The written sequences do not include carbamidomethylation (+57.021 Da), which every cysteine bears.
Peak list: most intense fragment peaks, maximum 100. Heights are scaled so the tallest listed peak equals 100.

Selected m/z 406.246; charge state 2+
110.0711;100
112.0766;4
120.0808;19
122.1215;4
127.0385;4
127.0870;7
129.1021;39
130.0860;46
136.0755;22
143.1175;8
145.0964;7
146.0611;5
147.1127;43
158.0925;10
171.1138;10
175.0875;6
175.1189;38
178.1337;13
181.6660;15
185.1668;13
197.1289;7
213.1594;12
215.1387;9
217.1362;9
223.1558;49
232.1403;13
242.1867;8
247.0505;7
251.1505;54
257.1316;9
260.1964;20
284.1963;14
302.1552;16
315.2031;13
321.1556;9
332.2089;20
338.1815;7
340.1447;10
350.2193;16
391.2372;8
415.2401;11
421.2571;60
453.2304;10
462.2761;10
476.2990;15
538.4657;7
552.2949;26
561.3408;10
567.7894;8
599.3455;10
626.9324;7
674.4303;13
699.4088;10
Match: HLVAMIK (0.99)
Molecular formula: C37H66N10O8S; Monoisotopic mass: 810.4786 Da; Intensity explained: 66%; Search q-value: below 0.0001; Residues the ladder does not order: none
Matched peaks: 147.1127 = y1, 260.1964 = y2, 391.2372 = y3, 462.2761 = y4, 561.3408 = y5, 674.4303 = y6, 251.1505 = b2, 350.2193 = b3, 421.2571 = b4, 552.2949 = b5, 129.1021 = y1-H2O, 130.0860 = y1-NH3, 242.1867 = y2-H2O, 332.2089 = b3-H2O, 223.1558 = a2, 143.1175 = internal VA-CO, 171.1138 = internal VA, 185.1668 = internal LV-CO, 213.1594 = internal LV, 284.1963 = internal LVA, 302.1552 = internal VAM, 415.2401 = internal LVAM, 110.0711 = imm H

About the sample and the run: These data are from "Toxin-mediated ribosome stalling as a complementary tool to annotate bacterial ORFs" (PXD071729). The sample was obtained from Mycobacterium tuberculosis H37Rv. The peptides result from digestion with trypsin. The measurements were made on Orbitrap Eclipse.